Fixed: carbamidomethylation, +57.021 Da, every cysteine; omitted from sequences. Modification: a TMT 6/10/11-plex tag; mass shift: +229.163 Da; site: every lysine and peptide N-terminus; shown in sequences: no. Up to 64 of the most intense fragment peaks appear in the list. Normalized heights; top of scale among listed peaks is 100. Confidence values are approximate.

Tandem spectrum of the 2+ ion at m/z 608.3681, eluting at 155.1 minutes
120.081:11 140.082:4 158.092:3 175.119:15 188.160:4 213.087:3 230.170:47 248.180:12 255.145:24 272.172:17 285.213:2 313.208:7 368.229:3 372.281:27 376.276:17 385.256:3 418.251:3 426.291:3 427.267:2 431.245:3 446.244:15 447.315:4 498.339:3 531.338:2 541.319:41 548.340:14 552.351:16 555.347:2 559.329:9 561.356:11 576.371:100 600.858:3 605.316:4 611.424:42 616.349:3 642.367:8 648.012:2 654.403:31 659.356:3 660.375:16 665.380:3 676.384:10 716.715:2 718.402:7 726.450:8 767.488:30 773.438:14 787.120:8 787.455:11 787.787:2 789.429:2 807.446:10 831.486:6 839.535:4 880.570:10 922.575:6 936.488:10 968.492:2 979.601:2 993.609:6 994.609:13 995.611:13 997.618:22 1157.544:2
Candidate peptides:
1. M[+15.9949]IDLIIPR [0.99]
Modifications: oxidation on M1 | Theoretical neutral mass: 1214.7260 Da | Error: -3.6 ppm | Share of listed intensity explained: 54% | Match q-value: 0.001 | Protein: Delta-1-pyrroline-5-carboxylate synthase (ALDH18A1, P54886) | Observed mass: 1214.722 Da
Identified fragments: 175.12 (y1) | 272.17 (y2) | 385.26 (y3) | 498.34 (y4) | 611.42 (y5) | 726.45 (y6) | 839.54 (y7) | 605.32 (b3) | 718.40 (b4) | 831.49 (b5) | 158.09 (y1-NH3) | 255.15 (y2-NH3) | 368.23 (y3-NH3) | 426.29 (b2-CH4SO) | 541.32 (b3-CH4SO) | 654.40 (b4-CH4SO) | 767.49 (b5-CH4SO) | 880.57 (b6-CH4SO) | 576.37 (precursor-CH4SO++) | 230.17 (intact tag)

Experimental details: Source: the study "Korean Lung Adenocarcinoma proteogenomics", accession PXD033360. Organism(s): Homo sapiens. Recorded for this sample: material: lung tissue; clinical group: never-smoker lung adenocarcinoma without EGFR or ALK alteration; extract: tryptic peptides, high-pH reversed-phase fraction, global proteome; fraction: 11. Enzymatic digestion was performed using trypsin. Data were collected with HCD fragmentation on Q Exactive.